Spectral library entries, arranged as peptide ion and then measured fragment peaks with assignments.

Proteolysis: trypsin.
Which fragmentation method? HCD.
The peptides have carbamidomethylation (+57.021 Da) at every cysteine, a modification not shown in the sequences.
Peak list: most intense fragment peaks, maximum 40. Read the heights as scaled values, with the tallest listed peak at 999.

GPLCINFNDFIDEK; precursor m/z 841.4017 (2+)
picco 155.082 int. 999 "b2"
picco 175.120 int. 184
picco 183.149 int. 246
picco 199.181 int. 271
picco 201.124 int. 185 "int. ID-CO"
picco 229.120 int. 135 "int. ID"
picco 233.165 int. 199
picco 242.149 int. 202
picco 246.127 int. 342 "int. LC-CO"
picco 258.145 int. 247 "y2-H2O"
picco 260.198 int. 184
picco 268.164 int. 308 "b3"
picco 274.121 int. 230 "int. LC"
picco 276.155 int. 301 "y2"
picco 285.191 int. 200
picco 337.188 int. 197
picco 373.172 int. 144 "y3-H2O"
picco 377.147 int. 134 "int. FND"
picco 391.184 int. 361 "y3"
picco 428.196 int. 186 "b4"
picco 448.249 int. 346
picco 470.261 int. 249
picco 583.343 int. 201
picco 599.356 int. 692
picco 633.287 int. 152
picco 651.338 int. 223 "y5"
picco 698.421 int. 188
picco 824.380 int. 142
picco 880.407 int. 297 "y7"
picco 898.533 int. 175
picco 1001.949 int. 136
picco 1002.575 int. 153
picco 1003.568 int. 157
picco 1027.474 int. 232 "y8"
picco 1046.607 int. 190
picco 1141.516 int. 609 "y9"
picco 1146.647 int. 165
picco 1182.538 int. 150
picco 1254.594 int. 316 "y10"
picco 1414.628 int. 288 "y11"
Posterior probability: 0.99

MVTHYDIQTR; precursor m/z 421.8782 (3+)
picco 136.076 int. 482 "imm Y"
picco 147.112 int. 235
picco 155.119 int. 238
picco 158.100 int. 290
picco 173.131 int. 196
picco 175.118 int. 255 "y1"
picco 183.113 int. 259
picco 195.089 int. 226
picco 200.140 int. 347
picco 203.123 int. 750 "a2"
picco 229.486 int. 227
picco 239.115 int. 361 "int. TH"
picco 271.008 int. 145
picco 348.080 int. 153
picco 376.841 int. 167
picco 404.229 int. 222 "y3"
picco 466.731 int. 960 "y7++"
picco 517.324 int. 222
picco 632.340 int. 468 "y5"
picco 691.313 int. 186
picco 795.399 int. 999 "y6"
picco 932.470 int. 222 "y7"
Posterior probability: 0.99